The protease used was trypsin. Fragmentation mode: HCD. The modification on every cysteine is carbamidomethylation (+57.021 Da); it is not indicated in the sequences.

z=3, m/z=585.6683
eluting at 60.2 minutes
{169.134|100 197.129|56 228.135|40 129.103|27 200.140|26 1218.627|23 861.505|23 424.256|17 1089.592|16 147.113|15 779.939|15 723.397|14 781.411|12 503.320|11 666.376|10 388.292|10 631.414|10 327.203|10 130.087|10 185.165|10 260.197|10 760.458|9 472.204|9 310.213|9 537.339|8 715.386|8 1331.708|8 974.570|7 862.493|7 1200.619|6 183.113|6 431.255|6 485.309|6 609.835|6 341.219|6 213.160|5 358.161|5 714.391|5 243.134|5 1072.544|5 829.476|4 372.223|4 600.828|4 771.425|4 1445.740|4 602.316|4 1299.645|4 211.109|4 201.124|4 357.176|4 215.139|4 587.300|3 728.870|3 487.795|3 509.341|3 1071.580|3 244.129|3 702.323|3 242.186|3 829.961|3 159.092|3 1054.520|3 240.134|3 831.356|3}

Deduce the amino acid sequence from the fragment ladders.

The neutral mass calculated from the precursor m/z 585.6683 and charge 3+ is 1753.983 Da.

Reading from the C-terminal end, the y series starts at water plus a proton (19.018):
y1 147.113: +128.095 = K
y2 260.197: +113.084 = L/I
y3 388.292: +128.095 = K
y4 503.320: +115.028 = D
y5 631.414: +128.094 = K
y6 760.458: +129.044 = E
y7 861.505: +101.047 = T
Step from the last y ion to MH+: 893.49 = residues not identified by this step

Take a proton (1.007) as the start and read the b series from the N-terminus:
b2 197.129: +196.122 = a gap consistent with P + V
b3 310.213: +113.084 = L/I
b4 424.256: +114.043 = N
b5 537.339: +113.083 = L/I
b7 781.411: +244.072 = a gap consistent with D + E, or M(+15.99) + P

Across the two ladders, b 781.411 to the complement of y 861.505: 113.08 = L/I

These steps get as far as [196.122 Da]LNL[244.072 Da]LTEKDKLK, leaving the gaps open. Each L may be isoleucine.

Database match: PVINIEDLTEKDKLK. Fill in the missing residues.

196.122 = PV (calculated 196.121)
244.072 = ED (calculated 244.070)
Whole peptide: calculated 1753.983 Da, measured 1753.983.

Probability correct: 99%
Assigned peaks: 147.11 y1 | 260.20 y2 | 388.29 y3 | 503.32 y4 | 631.41 y5 | 760.46 y6 | 861.51 y7 | 431.26 y7^2+ | 487.80 y8^2+ | 609.84 y10^2+ | 723.40 y12^2+ | 779.94 y13^2+ | 829.48 y14^2+ | 197.13 b2 | 310.21 b3 | 424.26 b4 | 537.34 b5 | 781.41 b7 | 129.10 y1-H2O | 130.09 y1-NH3 | 242.19 y2-H2O | 485.31 y4-H2O | 372.22 y6-NH3^2+ | 600.83 y10-H2O^2+ | 714.39 y12-H2O^2+ | 771.43 y13-NH3^2+ | 169.13 a2 | 509.34 a5 | 185.17 internal-VI-CO | 200.14 internal-IN-CO | 213.16 internal-VI | 215.14 internal-LT | 228.14 internal-IN | 243.13 internal-IE | 244.13 internal-KD | 327.20 internal-VIN | 341.22 internal-INI | 357.18 internal-NIE | 358.16 internal-IED | 472.20 internal-NIED